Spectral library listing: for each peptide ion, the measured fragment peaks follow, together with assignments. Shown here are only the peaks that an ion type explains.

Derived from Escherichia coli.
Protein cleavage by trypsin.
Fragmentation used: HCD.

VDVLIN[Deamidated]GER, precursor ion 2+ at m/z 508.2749
158.09 24 y1-NH3
175.12 71 y1
187.11 38 a2
201.12 34 internal-IN[Deamidated]-CO
215.10 60 b2
229.12 8 internal-IN[Deamidated]
314.17 33 b3
328.19 12 internal-DVL
361.18 84 y3
459.18 9 y4-NH3
476.21 100 y4
589.29 94 y5
702.38 63 y6
801.44 39 y7
916.46 33 y8
Confidence in the match: 99%